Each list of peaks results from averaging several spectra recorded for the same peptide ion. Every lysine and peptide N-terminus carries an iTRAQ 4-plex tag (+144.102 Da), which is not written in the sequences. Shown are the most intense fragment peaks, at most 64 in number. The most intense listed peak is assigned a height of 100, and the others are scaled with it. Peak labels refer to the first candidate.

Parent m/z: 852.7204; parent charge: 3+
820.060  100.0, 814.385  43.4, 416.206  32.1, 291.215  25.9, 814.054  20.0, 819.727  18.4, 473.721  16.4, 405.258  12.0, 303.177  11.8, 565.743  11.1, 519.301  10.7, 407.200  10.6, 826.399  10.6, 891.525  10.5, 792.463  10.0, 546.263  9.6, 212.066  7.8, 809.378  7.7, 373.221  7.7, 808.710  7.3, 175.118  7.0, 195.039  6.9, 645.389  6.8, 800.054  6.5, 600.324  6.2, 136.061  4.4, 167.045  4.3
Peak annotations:
m/z 175.118: y(1)+ +R
m/z 303.177: y(3)+ +AG
m/z 546.263: y(5)+ +NE
m/z 416.206: y(7)++ +ER
m/z 473.721: y(8)++ +D
m/z 645.389: b(3)+ +KNN
m/z 792.463: b(4)+ +F
m/z 891.525: b(5)+ +V
m/z 600.324: b(8)++ +HNG
m/z 814.385: y(7)-NH3+
m/z 407.200: y(7)-H2O++
m/z 565.743: y(10)-H3PO4++
m/z 820.060: precursor-H3PO4+++
Proposed peptides:
- KNNFVHNGES(+79.97)DDERNEAGR | high
PTMs: phosphorylation on S10; Order taken from the database: K1-N3, H6-G8, E9-D11, E13-R14, N15-E16, A17-G18

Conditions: Organism(s): Plasmodium falciparum. Method used for fragmentation: HCD.